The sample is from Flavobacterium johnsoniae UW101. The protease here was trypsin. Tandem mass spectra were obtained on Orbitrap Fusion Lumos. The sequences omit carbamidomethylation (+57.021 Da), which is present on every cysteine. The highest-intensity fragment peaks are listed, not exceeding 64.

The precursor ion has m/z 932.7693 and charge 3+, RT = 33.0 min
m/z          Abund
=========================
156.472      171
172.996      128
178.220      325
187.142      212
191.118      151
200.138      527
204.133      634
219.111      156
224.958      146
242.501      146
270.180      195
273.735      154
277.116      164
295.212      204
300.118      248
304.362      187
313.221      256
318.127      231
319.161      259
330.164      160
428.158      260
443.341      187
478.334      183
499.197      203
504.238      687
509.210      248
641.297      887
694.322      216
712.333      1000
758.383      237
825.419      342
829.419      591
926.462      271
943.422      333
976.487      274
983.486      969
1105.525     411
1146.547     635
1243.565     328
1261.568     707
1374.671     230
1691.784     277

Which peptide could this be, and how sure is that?
AKIEGAGMAFESETIDYGTIAHNADGK [99%]

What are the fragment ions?
204.133 y2; 319.161 y3; 504.238 y5; 641.297 y6; 712.333 y7; 825.419 y8; 926.462 y9; 983.486 y10; 1146.547 y11; 1261.568 y12; 1691.784 y16; 200.138 b2; 313.221 b3; 758.383 b8; 829.419 b9; 976.487 b10; 1105.525 b11; 694.322 y7-H2O; 1243.565 y12-H2O; 295.212 b3-H2O; 191.118 internal-AF-CO; 219.111 internal-AF; 277.116 internal-FE; 300.118 internal-SET-H2O; 318.127 internal-SET; 330.164 internal-TID

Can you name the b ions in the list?
b2, b3, b8, b9, b10 and b11.

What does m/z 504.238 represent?
m/z 504.238: y5, the last 5 residues (NADGK), charge 1+.

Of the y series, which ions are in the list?
y2, y3, y5, y6, y7, y8, y9, y10, y11, y12 and y16.